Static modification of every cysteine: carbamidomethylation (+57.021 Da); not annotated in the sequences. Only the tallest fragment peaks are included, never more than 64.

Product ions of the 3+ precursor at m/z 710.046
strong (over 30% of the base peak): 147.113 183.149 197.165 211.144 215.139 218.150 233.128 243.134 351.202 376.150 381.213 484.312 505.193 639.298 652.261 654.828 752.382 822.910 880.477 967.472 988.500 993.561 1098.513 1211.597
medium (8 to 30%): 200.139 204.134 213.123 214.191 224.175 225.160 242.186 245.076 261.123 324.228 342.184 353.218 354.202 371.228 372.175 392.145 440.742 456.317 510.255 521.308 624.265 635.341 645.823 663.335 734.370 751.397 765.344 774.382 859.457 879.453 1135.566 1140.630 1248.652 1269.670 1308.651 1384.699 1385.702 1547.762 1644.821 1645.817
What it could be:
#1 KLELPYDEFIKLEEYAK (99%)
Elemental formula: C101H154N20O30
Monoisotopic mass: 2127.1140 Da
Share of listed intensity explained: 74%
Backbone bonds with an ion: 15 of 16
Species: Aliivibrio salmonicida
Precursor neutral mass: 2127.116 Da
Residues the ladder does not order: K1-L2
Peaks accounted for: 211.144 [int LP], 822.910 [y13^2], 183.149 [int LP-28], 880.477 [y7], 243.134 [int LE], 376.150 [int PYD], 752.382 [y6], 215.139 [int LE-28], 147.113 [y1], 233.128 [int PY-28], 218.150 [y2], 381.213 [y3], 505.193 [int PYDE], 484.312 [b4], 993.561 [y8], 639.298 [y5], 988.500 [b8], 652.261 [int PYDEF], 242.186 [b2], 1135.566 [b9], 510.255 [y4], 353.218 [b3-18], 371.228 [b3], 765.344 [int PYDEFI], 224.175 [b2-18], 1248.652 [b10], 879.453 [y14^2], 1645.817 [y13+i], 261.123 [int PY], 225.160 [b2-17], 1385.702 [y11+i], 1140.630 [y9], 859.457 [b7], 354.202 [b3-17], 456.317 [a4], 1384.699 [y11], 1644.821 [y13], 1547.762 [y12], 245.076 [int DE], 734.370 [y6-18], 392.145 [int DEF], 440.742 [y7^2], 372.175 [int LEE], 1269.670 [y10], 635.341 [y10^2], 774.382 [y12^2], 214.191 [a2], 200.139 [y2-18]

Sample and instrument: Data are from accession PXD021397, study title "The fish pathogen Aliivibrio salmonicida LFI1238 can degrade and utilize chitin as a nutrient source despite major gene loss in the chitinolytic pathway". This sample is of Aliivibrio salmonicida LFI1238 origin. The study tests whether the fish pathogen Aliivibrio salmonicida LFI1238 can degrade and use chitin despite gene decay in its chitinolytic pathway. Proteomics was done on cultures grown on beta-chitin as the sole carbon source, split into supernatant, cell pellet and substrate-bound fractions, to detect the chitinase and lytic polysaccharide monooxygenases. The sample: strain: LFI1238; medium: minimal medium with 1% beta-chitin as sole carbon source; time: mid-exponential phase. Protease for the digest: trypsin. Fragmentation by HCD; spectra measured on Q Exactive.